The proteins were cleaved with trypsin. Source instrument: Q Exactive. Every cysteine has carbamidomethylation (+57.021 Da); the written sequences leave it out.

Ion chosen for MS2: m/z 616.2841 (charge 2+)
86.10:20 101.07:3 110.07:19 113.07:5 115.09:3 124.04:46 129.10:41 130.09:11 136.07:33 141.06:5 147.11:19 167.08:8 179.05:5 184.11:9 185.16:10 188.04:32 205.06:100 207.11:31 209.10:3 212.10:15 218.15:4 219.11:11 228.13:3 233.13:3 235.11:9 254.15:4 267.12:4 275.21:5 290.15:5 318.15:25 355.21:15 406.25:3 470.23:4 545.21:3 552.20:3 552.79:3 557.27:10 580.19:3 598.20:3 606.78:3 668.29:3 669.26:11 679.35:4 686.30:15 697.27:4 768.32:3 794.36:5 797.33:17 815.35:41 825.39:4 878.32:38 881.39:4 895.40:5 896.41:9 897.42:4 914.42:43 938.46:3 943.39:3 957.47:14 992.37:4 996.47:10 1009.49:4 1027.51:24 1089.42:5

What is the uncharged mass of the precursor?
It is 1230.554 Da, since (m/z − 1.00728) × 2 gives that value.

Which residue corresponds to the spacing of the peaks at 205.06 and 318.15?
The gap comes to 113.09. The residue that fits is leucine or isoleucine (L/I), residue mass 113.08.

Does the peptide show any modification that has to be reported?
Yes, as follows: oxidation on M2.

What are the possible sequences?
GM(+15.99)IVEESDHAK (prob. 0.99)

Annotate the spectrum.
L/I immonium 86.10, H immonium 110.07, y1-H2O 129.10, y1-NH3 130.09, b2-CH4SO 141.06, y1 147.11, b2 205.06, internal HA 209.10, y2 218.15, b3-CH4SO 254.15, a3 290.15, b3 318.15, y3 355.21, y4 470.23, y5 557.27, y6-H2O 668.29, y6 686.30, y7-H2O 797.33, y7 815.35, y8-H2O 896.41, y8 914.42, y9-H2O 1009.49, y9 1027.51